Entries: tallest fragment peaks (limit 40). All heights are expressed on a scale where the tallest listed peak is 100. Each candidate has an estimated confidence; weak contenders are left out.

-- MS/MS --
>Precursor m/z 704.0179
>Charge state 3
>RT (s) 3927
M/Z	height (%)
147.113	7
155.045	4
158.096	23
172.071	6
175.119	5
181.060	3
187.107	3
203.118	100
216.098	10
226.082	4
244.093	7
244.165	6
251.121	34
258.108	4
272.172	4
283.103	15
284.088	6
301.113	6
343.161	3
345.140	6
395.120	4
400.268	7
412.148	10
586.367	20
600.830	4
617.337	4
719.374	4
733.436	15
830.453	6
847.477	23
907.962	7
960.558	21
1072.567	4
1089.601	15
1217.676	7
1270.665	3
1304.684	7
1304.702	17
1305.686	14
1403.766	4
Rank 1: FMQGNEVSQELNFSVRPK
Assignment confidence: 99%
Other contenders: nothing close
Mods: none
Monoisotopic mass: 2109.0313 Da
Precursor mass error: +0.3 ppm
Matched intensity: 58%
Cleavages seen: 11 of 17
Assigned peaks:
147.11 → y(1)
244.17 → y(2)
400.27 → y(3)
586.37 → y(5)
733.44 → y(6)
847.48 → y(7)
960.56 → y(8)
1089.60 → y(9)
1217.68 → y(10)
1304.70 → y(11)
1403.77 → y(12)
830.45 → y(7)-NH3
1072.57 → y(9)-NH3
600.83 → y(10)-NH3^2
907.96 → y(16)-NH3^2
251.12 → a(2)
172.07 → GN internal
187.11 → VS internal
216.10 → SQ internal
226.08 → NE-H2O internal
244.09 → NE internal
258.11 → QE internal
283.10 → GNE-H2O internal
301.11 → GNE internal
343.16 → NEV internal
345.14 → SQE internal

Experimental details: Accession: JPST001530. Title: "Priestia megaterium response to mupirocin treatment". Derived from Priestia megaterium NBRC 15308 = ATCC 14581. Proteolysis: trypsin. Instrument of acquisition: Q Exactive.